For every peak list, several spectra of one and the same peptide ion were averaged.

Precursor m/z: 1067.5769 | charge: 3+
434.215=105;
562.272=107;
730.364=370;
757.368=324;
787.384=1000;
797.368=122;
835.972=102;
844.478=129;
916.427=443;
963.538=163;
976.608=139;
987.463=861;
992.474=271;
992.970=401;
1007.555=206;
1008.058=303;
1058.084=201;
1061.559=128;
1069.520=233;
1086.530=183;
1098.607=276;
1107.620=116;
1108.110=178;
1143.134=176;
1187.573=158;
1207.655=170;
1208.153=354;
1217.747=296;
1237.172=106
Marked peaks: y(4) (434.215), y(6) +GA (562.272), y(8) +PA (730.364), y(9) +G (787.384), y(10) +E (916.427), y(11) +A (987.463), y(12) +V (1086.530), y(13) +T (1187.573), y(17)(2+) (757.368), y(22)(2+) (992.474), b(9) (976.608), b(11) +LQ (1217.747), b(16)(2+) (844.478), b(20)(2+) (1007.555), b(21)(2+) +T (1058.084), b(22)(2+) +V (1107.620), b(23)(2+) +A (1143.134), b(24)(2+) +E (1207.655), b(16)-NH3(2+) (835.972), b(22)-H2O(2+) (1098.607), precursor-H2O(3+) (1061.559), y(22)(2+) M+1 (992.970), b(20)(2+) M+1 (1008.058), b(22)(2+) M+1 (1108.110), b(24)(2+) M+1 (1208.153)
Call: TLLTIIHAILQPTASNPSAATVAEGPAGAESAK
Reliability: highly likely, 90%
Calculated mass: 3199.7089 Da
Intensity explained: 92%
Bonds covered: 11 of 32

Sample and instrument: Taxonomy: Zea mays. For these spectra the fragmentation method was CID.